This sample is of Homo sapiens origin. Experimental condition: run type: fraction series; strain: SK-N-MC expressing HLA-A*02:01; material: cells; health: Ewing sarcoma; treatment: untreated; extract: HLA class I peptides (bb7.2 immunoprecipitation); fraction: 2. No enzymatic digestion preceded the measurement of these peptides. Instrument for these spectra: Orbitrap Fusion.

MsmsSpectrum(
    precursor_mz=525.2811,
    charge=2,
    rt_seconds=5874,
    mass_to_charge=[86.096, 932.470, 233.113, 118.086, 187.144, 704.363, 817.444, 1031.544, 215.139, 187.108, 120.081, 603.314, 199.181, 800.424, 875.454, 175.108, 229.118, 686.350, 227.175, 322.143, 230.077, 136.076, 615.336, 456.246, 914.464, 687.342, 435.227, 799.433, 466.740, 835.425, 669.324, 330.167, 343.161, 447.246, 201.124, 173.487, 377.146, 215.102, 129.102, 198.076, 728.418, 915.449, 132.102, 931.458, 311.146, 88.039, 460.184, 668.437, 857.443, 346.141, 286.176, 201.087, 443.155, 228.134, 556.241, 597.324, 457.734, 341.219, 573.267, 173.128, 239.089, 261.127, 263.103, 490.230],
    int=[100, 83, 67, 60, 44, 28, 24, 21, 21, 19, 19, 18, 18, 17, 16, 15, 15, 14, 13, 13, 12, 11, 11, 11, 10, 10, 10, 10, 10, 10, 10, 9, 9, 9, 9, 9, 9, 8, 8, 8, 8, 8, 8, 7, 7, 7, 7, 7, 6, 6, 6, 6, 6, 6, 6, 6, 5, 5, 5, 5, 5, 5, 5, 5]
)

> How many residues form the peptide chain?
The peptide is 9 residues long.

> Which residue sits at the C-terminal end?
Valine, i.e. V.

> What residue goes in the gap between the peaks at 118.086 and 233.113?
The step is 115.027; aspartate (D) has residue mass 115.027 and matches it.

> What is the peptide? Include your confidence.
{"ILNDFTLDV": 0.99}

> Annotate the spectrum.
- 86.096: imm. L/I
- 88.039: imm. D
- 118.086: y(1)+
- 120.081: imm. F
- 199.181: a(2)+
- 201.124: internal LD-CO
- 215.102: y(2)-H2O+
- 227.175: b(2)+
- 228.134: internal LN
- 229.118: internal LD
- 230.077: internal ND
- 233.113: y(2)+
- 263.103: internal DF
- 330.167: internal TLD
- 341.219: b(3)+
- 343.161: internal LND
- 377.146: internal NDF
- 447.246: y(4)+
- 456.246: b(4)+
- 490.230: internal LNDF
- 603.314: b(5)+
- 686.350: b(6)-H2O+
- 687.342: b(6)-NH3+
- 704.363: b(6)+
- 799.433: b(7)-H2O+
- 800.424: b(7)-NH3+
- 817.444: b(7)+
- 914.464: b(8)-H2O+
- 915.449: b(8)-NH3+
- 932.470: b(8)+
Probably mixed in: TLATDILM(+15.99)GV (2+, m/z 525.28): y(2)+ 175.108, b(2)+ 215.139, b(3)+ 286.176, y(3)+ 322.143, y(4)+ 435.227, b(6)+ 615.336, b(7)+ 728.418, y(8)+ 835.425, b(8)+ 875.454